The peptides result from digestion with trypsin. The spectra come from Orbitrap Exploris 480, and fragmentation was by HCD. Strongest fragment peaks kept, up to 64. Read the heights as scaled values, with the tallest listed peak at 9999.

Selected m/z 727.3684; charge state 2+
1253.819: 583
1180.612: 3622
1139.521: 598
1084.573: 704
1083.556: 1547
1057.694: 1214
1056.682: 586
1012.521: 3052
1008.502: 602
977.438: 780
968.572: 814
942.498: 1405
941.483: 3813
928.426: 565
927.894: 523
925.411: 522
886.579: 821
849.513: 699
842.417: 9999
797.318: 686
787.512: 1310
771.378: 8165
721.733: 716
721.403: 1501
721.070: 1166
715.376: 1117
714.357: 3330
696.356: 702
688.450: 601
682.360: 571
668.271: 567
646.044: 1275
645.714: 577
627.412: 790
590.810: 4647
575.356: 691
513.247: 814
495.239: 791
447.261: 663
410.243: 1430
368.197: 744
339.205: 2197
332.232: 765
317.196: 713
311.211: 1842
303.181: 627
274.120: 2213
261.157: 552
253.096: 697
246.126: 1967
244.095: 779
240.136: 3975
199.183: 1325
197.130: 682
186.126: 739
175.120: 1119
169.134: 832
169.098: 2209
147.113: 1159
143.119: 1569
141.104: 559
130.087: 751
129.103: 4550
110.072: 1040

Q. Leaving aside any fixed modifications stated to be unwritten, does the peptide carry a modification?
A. No, nothing to report.

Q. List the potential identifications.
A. SWPAAVAGPGQDAAR
Certainty: confident, 99%
Competing matches: nothing close

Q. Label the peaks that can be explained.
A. PA-28 internal 141.104, PA internal 169.098, y1 175.120, PAA internal 240.136, QD internal 244.095, a2 246.126, b2 274.120, y3 317.196, PAAV internal 339.205, PAAVA internal 410.243, b5-18 495.239, b5 513.247, y13^2 590.810, y7 714.357, y8 771.378, y9 842.417, y10 941.483, y11 1012.521, y12 1083.556, y13 1180.612

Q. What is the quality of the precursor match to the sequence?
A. Using the theoretical m/z of 727.3628, one obtains an error of +7.7 ppm.

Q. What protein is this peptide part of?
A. Uncharacterized protein (C3Y92_18355, A0A4P6HP87, Solidesulfovibrio carbinolicus), residues 41 to 55.

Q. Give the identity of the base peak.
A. At m/z 842.417 the ion is y9, which denotes the last 9 residues (AGPGQDAAR), charge 1+.

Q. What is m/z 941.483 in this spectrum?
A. m/z 941.483 is labelled y10, which refers to the last 10 residues (VAGPGQDAAR), charge 1+.